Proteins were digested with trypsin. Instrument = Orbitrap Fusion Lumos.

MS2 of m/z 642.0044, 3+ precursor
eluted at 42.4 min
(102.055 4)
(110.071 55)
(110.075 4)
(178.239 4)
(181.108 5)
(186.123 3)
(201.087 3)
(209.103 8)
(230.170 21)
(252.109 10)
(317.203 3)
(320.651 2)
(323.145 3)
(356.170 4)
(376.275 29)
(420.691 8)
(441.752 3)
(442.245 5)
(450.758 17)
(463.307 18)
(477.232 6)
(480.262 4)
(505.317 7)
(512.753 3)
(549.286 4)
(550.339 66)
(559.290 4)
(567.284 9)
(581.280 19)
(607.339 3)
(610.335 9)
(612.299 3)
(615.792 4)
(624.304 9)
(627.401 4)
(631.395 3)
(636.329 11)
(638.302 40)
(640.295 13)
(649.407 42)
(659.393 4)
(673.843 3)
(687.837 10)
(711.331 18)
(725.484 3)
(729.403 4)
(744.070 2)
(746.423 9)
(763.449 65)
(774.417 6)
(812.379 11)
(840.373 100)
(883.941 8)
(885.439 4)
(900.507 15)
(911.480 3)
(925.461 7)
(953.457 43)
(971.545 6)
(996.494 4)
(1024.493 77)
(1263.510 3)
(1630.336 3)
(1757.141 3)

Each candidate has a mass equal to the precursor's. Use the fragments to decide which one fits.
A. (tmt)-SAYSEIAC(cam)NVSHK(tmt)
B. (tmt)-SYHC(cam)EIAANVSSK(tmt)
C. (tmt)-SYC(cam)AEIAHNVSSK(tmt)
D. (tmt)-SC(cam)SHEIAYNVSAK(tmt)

The answer is (tmt)-SYC(cam)AEIAHNVSSK(tmt), option C. Matched b and y fragment ions: 2 for A, 10 for B, 19 for C and 3 for D.

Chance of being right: 99%
Fragment ions: 376.275 is y1 +K(tmt), 463.307 is y2 +S, 550.339 is y3 +S, 649.407 is y4 +V, 763.449 is y5 +N, 900.507 is y6 +H, 450.758 is y6(2+), 971.545 is y7 +A, 607.339 is y9(2+) +EI, 317.203 is b1 +(tmt)-S, 480.262 is b2 +Y, 640.295 is b3 +C(cam), 711.331 is b4 +A, 840.373 is b5 +E, 953.457 is b6 +I, 1024.493 is b7 +A, 581.280 is b8(2+) +H, 638.302 is b9(2+) +N, 687.837 is b10(2+) +V, 631.395 is y4-H2O, 746.423 is y5-NH3, 441.752 is y6-H2O(2+), 442.245 is y6-NH3(2+), 612.299 is a3, 812.379 is a5, 925.461 is a6, 996.494 is a7, 636.329 is p-NH3(3+), 181.108 is internal-AH-CO, 201.087 is internal-AE, 209.103 is internal-AH, 252.109 is internal-HN, 323.145 is internal-AHN, 102.055 is immonium E, 110.071 is immonium H, 230.170 is intact tag